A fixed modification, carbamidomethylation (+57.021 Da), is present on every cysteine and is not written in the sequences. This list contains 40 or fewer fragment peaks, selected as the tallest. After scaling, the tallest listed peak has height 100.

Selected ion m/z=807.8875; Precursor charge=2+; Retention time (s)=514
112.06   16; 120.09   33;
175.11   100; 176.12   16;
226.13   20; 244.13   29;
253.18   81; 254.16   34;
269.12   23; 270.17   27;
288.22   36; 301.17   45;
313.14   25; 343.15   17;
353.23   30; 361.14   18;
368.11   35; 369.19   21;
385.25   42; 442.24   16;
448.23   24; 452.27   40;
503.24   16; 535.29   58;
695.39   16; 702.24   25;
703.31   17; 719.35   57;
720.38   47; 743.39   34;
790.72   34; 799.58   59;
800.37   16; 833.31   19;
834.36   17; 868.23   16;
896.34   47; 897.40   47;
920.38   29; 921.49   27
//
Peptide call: LRDYFSNPGNFER (99%)
Elemental formula: C72H103N21O22; Calculated mass: 1613.7587 Da; Precursor mass error: +1.1 ppm; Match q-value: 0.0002; Neutral mass: 1613.760 Da
Annotation:
- 175.11: y1+
- 719.35: y6+
- 833.31: y7+
- 920.38: y8+
- 270.17: b2+
- 385.25: b3+
- 695.39: b5+
- 896.34: b7+
- 702.24: y6-NH3+
- 253.18: b2-NH3+
- 368.11: b3-NH3+
- 120.09: immonium F

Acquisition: Cleavage enzyme: trypsin. Instrument used: Orbitrap Fusion Lumos. Fragment tolerance: 0.5 m/z.